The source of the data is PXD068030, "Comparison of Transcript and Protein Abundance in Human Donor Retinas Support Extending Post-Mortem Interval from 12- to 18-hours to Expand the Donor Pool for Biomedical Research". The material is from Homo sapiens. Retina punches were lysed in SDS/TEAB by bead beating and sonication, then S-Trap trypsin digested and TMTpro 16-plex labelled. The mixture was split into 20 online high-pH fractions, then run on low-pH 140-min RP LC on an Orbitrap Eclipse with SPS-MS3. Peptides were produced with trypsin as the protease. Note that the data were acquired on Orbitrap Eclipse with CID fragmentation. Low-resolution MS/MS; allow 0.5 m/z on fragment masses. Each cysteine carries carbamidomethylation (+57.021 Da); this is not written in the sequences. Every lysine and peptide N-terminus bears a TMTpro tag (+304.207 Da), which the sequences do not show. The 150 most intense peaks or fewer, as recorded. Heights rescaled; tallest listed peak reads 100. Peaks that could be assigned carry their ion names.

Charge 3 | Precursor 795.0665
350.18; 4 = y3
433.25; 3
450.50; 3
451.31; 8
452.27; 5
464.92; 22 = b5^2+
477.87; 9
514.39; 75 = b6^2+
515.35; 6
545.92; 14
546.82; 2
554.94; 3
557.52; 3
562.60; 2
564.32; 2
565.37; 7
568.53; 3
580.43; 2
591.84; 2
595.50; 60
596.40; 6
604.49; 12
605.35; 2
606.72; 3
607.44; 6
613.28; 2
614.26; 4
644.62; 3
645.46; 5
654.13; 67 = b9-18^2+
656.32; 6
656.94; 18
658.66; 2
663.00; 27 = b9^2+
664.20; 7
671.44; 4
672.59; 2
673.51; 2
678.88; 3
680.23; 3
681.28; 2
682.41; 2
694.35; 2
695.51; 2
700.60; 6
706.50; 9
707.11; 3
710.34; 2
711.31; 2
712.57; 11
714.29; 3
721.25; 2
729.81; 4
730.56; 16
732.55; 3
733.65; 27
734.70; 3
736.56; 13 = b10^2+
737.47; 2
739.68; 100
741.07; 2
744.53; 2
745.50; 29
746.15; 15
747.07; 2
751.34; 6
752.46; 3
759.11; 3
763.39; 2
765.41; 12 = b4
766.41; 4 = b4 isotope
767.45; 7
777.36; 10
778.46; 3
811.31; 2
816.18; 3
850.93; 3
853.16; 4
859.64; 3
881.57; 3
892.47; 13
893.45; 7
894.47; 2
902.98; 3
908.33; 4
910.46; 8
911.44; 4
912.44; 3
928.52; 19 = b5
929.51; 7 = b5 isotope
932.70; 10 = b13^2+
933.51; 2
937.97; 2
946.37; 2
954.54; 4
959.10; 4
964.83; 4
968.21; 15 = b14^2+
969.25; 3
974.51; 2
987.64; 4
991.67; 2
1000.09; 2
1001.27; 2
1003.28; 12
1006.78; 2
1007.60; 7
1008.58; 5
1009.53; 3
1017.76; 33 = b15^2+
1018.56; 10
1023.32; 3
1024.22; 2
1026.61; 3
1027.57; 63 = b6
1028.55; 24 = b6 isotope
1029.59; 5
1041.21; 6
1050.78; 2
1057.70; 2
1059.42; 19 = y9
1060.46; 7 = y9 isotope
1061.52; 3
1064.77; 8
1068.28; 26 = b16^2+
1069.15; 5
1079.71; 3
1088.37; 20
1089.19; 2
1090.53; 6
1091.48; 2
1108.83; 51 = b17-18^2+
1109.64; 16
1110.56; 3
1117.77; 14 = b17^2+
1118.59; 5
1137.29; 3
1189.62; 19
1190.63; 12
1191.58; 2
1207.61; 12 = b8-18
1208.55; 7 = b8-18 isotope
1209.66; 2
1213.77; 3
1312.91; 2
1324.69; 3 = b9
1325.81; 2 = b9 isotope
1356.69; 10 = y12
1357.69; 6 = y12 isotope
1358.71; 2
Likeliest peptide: FPSEYVPTVFDNYAVTVM [probable]
Calculated mass: 2382.1778 Da | Explained intensity: 41% | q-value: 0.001 | Source protein: Cell division control protein 42 homolog (CDC42, P60953) | Position in protein: 28-45 | Species: Homo sapiens | Observed mass: 2382.178 Da | Order not fixed by the main ion series: F1-E4, P7-V9, D11-Y13